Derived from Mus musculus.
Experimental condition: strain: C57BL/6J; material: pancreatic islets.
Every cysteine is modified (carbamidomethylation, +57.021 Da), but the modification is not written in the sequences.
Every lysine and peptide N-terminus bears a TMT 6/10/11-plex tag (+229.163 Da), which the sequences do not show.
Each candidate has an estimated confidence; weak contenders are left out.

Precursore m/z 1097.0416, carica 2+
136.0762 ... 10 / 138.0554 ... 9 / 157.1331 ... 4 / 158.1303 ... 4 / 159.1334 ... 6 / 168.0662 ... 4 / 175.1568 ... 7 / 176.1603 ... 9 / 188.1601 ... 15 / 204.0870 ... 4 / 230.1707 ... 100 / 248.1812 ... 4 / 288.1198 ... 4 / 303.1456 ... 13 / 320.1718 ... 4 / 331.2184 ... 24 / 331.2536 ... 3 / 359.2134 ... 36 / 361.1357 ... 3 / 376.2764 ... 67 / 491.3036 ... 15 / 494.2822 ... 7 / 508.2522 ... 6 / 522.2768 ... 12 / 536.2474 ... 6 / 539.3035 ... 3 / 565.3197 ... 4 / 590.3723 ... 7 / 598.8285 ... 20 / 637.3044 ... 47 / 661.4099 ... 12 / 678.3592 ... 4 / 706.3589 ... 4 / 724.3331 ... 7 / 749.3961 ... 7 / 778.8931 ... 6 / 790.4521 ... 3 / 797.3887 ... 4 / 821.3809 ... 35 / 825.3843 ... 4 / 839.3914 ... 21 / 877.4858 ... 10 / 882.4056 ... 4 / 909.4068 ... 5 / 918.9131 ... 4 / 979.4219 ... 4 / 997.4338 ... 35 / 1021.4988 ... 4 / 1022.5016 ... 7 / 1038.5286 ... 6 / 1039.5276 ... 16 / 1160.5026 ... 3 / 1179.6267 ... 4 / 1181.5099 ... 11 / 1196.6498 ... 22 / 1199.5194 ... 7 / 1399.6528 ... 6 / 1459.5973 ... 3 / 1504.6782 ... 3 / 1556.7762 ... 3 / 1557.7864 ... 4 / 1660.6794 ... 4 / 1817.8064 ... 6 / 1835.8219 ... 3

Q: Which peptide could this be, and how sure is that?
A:
1. EYN[Deamidated]STGDYRSEAVDK (firm, 99%)

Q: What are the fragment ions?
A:
mz,ion
230.1707,tag ion
376.2764,y1
637.3044,b3
359.2134,b1
997.4338,b7
331.2184,a1
1196.6498,y8
598.8285,y8^2+
491.3036,y2
661.4099,y4
522.2768,b2
136.0762,Imm-Y
877.4858,y6
590.3723,y3
724.3331,b4
494.2822,a2
778.8931,y12^2+
1817.8064,b14
536.2474,YRSE internal
909.4068,b14^2+
825.3843,b5
288.1198,SEA internal
797.3887,a5
979.4219,b7-H2O
1557.7864,y12 M+1
1179.6267,y8-NH3
320.1718,YR internal
882.4056,b6
1160.5026,b8
1556.7762,y12
790.4521,y5
361.1357,N[Deamidated]STG internal

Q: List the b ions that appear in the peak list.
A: b1, b2, b3, b4, b5, b6, b7, b8 and b14.